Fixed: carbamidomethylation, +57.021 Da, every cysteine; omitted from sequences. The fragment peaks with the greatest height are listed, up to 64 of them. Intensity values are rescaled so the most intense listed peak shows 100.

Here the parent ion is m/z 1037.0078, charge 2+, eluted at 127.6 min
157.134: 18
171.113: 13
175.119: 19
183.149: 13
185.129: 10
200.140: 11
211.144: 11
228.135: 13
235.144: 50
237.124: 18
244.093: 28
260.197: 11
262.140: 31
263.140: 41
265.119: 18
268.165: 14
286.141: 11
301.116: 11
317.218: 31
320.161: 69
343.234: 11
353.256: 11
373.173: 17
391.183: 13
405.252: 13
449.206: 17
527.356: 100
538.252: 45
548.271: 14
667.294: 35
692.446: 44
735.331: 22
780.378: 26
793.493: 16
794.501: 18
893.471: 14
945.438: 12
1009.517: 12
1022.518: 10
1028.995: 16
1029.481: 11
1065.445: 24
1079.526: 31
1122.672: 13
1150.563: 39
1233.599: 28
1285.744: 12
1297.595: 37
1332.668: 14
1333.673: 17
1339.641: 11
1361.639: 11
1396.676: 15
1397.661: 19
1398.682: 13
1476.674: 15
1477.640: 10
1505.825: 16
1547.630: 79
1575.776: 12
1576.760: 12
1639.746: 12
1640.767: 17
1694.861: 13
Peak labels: 262.140 y2 +DK, 391.183 y3 +E, 538.252 y4 +F, 667.294 y5 +E, 780.378 y6 +L, 893.471 y7 +L, 1079.526 y9 +GE, 1150.563 y10 +A, 1297.595 y11 +M(+15.99), 1396.676 y12 +V, 1639.746 y14 +DQ, 263.140 b2 +VY, 320.161 b3 +G, 548.271 b5 +LD, 373.173 y3-H2O, 1233.599 y11-CH4SO, 1332.668 y12-CH4SO, 235.144 a2, 286.141 int. GLD, 449.206 int. YGLD, 1333.673 y12-CH4SO M+1
Candidate peptides:
  VYGLDQVM(+15.99)AGELLEFEDK isolated at M+1: 85%
Modifications: oxidation on M8; Chemical formula: C92H142N20O32S; Monoisotopic mass: 2070.9820 Da; Bonds covered: 14 of 17; Order not shown by the fragments: V1-Y2, G10-E11, D17-K18

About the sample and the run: Enzymatic digestion was performed using trypsin. MS/MS acquired on Q Exactive.